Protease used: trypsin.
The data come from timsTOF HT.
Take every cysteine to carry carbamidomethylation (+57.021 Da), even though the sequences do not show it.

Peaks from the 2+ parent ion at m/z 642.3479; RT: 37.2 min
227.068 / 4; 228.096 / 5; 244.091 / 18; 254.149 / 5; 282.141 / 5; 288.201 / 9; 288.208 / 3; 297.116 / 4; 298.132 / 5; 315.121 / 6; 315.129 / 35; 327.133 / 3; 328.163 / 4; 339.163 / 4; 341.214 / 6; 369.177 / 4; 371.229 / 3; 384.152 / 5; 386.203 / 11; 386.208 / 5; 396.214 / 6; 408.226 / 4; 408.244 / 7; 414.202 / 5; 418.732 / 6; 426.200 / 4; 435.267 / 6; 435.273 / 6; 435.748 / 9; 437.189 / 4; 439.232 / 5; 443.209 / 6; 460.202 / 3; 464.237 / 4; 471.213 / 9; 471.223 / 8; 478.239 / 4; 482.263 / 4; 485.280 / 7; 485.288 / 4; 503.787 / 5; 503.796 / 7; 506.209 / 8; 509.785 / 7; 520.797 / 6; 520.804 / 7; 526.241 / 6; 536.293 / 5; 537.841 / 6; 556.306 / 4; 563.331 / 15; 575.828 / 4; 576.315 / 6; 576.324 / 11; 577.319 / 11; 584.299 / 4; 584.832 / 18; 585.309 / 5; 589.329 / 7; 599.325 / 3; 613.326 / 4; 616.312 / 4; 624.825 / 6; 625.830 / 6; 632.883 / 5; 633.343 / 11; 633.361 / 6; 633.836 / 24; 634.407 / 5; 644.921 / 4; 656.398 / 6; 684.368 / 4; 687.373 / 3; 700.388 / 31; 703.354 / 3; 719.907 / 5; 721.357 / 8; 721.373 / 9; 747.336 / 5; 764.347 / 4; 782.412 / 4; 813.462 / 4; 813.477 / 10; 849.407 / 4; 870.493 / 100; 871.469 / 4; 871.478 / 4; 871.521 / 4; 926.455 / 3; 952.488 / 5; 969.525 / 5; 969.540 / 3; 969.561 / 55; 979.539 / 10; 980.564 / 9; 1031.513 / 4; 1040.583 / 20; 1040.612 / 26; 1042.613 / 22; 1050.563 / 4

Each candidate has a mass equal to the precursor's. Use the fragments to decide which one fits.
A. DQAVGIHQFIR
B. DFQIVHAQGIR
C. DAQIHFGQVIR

A, namely DQAVGIHQFIR. A count of matched b and y ions gives 19 for A, 2 for B and 5 for C.

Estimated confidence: confident, 99%
Ions assigned:
mz,ion
227.07,b2-17
244.09,b2
288.20,y2
297.12,b3-18
315.13,b3
386.20,a4
414.20,b4
435.27,y3
435.75,y7^2
471.22,b5
485.29,y8^2
520.80,y9^2
556.31,a6
563.33,y4
576.32,y10-17^2
584.30,b6
584.83,y10^2
633.34,prec-18^2
633.84,prec-17^2
700.39,y5
703.35,b7-18
721.36,b7
813.48,y6
849.41,b8
870.49,y7
969.56,y8
1040.61,y9